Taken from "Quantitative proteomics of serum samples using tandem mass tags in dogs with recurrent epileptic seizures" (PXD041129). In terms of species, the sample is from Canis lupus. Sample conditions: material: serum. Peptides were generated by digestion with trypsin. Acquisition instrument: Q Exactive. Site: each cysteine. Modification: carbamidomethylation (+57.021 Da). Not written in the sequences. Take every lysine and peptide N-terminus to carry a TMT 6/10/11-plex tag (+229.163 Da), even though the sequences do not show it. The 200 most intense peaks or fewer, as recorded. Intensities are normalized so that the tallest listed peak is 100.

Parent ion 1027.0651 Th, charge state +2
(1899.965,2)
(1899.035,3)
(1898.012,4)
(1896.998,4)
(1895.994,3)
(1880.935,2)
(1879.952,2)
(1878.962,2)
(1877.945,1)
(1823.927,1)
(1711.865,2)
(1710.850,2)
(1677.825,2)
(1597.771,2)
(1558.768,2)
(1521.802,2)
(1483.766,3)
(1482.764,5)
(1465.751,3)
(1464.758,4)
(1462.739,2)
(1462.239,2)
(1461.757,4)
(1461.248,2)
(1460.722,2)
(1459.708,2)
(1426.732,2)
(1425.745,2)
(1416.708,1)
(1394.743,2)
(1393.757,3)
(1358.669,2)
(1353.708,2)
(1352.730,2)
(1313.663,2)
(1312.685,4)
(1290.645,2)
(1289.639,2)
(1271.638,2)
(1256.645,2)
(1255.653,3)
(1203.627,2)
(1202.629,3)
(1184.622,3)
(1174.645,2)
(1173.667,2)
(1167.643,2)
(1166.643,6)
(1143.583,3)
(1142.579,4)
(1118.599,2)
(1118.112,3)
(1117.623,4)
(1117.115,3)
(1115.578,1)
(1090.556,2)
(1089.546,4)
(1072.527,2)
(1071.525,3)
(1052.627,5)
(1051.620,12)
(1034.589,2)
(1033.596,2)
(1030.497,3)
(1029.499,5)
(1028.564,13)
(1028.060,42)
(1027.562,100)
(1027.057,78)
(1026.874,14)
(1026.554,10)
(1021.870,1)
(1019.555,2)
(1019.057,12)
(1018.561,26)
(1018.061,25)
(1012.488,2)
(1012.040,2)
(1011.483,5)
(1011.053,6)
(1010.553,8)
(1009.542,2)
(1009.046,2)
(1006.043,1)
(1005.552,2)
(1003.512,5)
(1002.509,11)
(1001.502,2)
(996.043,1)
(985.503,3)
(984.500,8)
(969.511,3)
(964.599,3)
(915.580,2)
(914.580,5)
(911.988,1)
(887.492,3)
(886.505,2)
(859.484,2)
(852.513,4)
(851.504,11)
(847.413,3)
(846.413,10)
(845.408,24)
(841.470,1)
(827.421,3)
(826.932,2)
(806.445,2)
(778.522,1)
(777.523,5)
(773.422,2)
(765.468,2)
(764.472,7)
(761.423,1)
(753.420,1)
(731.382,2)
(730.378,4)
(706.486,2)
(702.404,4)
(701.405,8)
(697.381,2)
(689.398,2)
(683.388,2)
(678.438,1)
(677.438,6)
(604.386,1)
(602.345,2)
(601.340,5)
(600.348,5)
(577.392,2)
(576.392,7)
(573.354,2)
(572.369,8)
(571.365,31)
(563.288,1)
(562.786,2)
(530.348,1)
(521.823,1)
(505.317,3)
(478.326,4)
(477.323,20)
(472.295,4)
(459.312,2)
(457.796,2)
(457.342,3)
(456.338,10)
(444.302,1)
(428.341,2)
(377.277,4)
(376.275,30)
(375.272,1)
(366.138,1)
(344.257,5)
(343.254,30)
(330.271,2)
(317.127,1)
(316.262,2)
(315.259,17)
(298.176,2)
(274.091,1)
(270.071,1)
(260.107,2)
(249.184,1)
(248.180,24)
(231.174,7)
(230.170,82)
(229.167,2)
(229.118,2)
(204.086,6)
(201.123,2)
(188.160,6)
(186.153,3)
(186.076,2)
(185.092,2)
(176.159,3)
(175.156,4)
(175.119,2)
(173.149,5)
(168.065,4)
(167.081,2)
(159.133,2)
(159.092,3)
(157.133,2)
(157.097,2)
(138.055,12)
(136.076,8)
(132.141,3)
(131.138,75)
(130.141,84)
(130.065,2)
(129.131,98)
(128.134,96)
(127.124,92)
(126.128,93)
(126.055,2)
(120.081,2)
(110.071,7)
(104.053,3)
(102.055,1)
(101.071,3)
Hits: unknown